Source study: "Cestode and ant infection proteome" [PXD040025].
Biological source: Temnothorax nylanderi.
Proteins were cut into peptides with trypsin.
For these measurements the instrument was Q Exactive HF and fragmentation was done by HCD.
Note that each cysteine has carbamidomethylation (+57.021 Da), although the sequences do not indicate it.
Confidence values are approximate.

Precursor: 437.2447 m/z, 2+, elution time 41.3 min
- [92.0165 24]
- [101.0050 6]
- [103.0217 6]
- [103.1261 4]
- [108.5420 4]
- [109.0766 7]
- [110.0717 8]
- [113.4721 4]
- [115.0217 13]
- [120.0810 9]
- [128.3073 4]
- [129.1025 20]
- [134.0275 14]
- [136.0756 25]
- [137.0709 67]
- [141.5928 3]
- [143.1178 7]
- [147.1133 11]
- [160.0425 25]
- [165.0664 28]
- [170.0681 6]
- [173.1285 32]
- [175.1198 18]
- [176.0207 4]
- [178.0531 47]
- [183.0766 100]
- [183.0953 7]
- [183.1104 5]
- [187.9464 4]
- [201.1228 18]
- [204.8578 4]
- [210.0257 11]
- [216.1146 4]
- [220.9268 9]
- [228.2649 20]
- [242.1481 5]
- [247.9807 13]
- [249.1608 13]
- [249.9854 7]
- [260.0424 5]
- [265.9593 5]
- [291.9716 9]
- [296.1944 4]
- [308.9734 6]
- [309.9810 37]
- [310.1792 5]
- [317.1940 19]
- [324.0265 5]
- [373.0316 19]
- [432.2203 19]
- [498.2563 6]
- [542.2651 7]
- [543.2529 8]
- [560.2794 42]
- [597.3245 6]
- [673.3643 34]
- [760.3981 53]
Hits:
1. ISIQDAAR | very high, 99%
Formula: C36H64N12O13; Monoisotopic mass: 872.4716 Da; Precursor error: +3.7 ppm; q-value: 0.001
Peak assignments:
- 173.1285: a2
- 175.1198: y1
- 183.1104: b2-H2O
- 201.1228: b2
- 296.1944: b3-H2O
- 317.1940: y3
- 432.2203: y4
- 542.2651: y5-H2O
- 543.2529: y5-NH3
- 560.2794: y5
- 673.3643: y6
- 760.3981: y7